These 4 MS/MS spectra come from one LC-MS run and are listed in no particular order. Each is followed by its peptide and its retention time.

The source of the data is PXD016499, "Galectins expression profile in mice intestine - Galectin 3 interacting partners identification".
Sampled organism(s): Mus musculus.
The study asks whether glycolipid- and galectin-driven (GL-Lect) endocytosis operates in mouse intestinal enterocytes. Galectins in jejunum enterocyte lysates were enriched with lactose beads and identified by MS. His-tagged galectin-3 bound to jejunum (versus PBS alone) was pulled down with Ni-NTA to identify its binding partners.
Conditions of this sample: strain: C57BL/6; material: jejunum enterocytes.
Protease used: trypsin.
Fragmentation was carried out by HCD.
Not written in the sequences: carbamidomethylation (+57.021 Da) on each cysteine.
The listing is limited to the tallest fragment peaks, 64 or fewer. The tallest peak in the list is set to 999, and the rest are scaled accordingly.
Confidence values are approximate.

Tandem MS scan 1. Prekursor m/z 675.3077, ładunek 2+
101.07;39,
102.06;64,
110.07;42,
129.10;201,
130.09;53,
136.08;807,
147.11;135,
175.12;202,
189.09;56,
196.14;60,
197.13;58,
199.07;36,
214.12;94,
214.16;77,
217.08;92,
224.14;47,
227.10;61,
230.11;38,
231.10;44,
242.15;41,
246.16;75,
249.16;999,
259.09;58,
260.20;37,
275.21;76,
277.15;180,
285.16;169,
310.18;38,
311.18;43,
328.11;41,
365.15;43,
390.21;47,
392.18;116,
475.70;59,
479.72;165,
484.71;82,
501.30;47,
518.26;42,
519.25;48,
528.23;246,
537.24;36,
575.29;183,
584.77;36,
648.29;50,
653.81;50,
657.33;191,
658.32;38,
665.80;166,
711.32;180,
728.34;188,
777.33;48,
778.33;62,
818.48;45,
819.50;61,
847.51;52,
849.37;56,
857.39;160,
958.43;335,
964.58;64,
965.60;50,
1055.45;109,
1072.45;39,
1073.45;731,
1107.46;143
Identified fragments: 101.07 = imm. Q, 102.06 = imm. E, 110.07 = imm. H, 136.08 = imm. Y, 175.12 = y1, 189.09 = internal DT-CO, 199.07 = internal DT-H2O, 217.08 = internal DT, 231.10 = internal TE, 246.16 = y2, 249.16 = a2, 277.15 = b2, 392.18 = b3, 479.72 = y9++, 518.26 = y5, 528.23 = y10-H2O++, 537.24 = y10++, 575.29 = y6, 584.77 = y11-H2O++, 711.32 = y7-NH3, 728.34 = y7, 857.39 = y8, 958.43 = y9, 1055.45 = y10-H2O, 1073.45 = y10
Candidate sequences:
1) YIDTEH[Oxidation]GGSQAR (0.90)
tR = 25.1 min

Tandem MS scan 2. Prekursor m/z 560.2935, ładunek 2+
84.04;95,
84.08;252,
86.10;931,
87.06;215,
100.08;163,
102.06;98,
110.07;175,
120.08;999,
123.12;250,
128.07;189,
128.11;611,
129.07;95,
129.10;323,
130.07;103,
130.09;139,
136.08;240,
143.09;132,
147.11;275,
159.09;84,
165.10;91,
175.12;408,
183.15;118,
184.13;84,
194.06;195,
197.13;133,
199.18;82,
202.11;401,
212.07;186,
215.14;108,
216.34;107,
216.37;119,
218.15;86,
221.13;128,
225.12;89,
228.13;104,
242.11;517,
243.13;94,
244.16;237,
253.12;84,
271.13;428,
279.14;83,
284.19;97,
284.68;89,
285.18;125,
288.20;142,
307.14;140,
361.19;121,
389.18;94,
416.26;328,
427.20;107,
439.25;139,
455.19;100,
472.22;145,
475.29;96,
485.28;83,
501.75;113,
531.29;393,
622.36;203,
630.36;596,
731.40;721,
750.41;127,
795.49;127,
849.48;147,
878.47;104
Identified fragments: 84.04 = imm. Q-NH3, 86.10 = imm. L/I, 87.06 = imm. N, 100.08 = a1, 120.08 = imm. F, 128.07 = b1, 175.12 = y1, 242.11 = b2, 288.20 = y2, 361.19 = a3, 389.18 = b3, 416.26 = y3, 472.22 = b4-H2O, 531.29 = y4, 630.36 = y5, 731.40 = y6, 878.47 = y7
Candidate sequences:
1) [Formyl]-VNFTVDQIR (0.90)
tR = 78.4 min

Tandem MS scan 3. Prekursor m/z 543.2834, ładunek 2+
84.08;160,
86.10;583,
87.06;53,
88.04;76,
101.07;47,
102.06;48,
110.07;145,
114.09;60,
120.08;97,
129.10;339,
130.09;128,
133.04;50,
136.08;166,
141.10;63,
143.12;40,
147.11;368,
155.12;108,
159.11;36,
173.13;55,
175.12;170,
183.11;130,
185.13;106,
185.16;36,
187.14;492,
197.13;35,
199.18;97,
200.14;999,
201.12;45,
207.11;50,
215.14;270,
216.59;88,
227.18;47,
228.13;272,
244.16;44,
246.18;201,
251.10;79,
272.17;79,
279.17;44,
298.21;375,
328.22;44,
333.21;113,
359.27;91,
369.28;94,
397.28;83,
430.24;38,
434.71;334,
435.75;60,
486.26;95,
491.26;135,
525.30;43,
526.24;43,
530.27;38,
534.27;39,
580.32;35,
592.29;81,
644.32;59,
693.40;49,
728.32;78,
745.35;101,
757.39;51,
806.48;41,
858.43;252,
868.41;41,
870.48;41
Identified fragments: 84.08 = imm. K-NH3, 86.10 = imm. L/I, 87.06 = a1, 88.04 = imm. D, 110.07 = imm. H, 129.10 = y1-H2O, 130.09 = y1-NH3, 147.11 = y1, 199.18 = internal II-CO, 200.14 = a2, 227.18 = internal II, 228.13 = b2, 246.18 = y2, 333.21 = y3, 486.26 = y9++, 592.29 = y6, 728.32 = y7-NH3, 745.35 = y7, 858.43 = y8
Candidate sequences:
1) NIIH[Oxidation]GSDSVK (0.90)
tR = 31.0 min

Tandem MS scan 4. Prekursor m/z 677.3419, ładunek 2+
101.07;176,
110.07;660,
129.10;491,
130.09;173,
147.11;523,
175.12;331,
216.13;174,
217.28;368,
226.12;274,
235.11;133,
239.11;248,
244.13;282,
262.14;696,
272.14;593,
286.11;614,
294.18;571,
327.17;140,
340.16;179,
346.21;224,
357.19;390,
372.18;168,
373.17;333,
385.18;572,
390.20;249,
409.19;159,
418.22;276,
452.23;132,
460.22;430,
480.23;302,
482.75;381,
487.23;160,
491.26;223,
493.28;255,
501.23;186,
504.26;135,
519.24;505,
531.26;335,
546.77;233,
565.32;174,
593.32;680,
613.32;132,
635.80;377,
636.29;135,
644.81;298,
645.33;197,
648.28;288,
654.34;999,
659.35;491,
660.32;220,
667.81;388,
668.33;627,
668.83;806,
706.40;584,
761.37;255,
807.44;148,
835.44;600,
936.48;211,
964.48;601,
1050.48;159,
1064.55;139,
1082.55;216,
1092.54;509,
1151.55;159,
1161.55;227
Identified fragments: 101.07 = imm. Q, 110.07 = imm. H, 129.10 = y1-H2O, 130.09 = y1-NH3, 147.11 = y1, 244.13 = y2-H2O, 262.14 = y2, 272.14 = b2, 372.18 = y3-H2O, 373.17 = y3-NH3, 390.20 = y3, 409.19 = b3, 418.22 = b7++, 452.23 = a4, 480.23 = b4, 482.75 = b8++, 501.23 = y4-H2O, 519.24 = y4, 546.77 = b9++, 565.32 = a5, 593.32 = b5, 648.28 = y5, 668.33 = precursor-H2O++, 668.83 = precursor-NH3++, 706.40 = b6, 761.37 = y6, 807.44 = a7, 835.44 = b7, 964.48 = b8, 1064.55 = a9, 1082.55 = y9, 1092.54 = b9
Candidate sequences:
1) RDHALLEEQS[Formyl]K (0.90)
tR = 22.4 min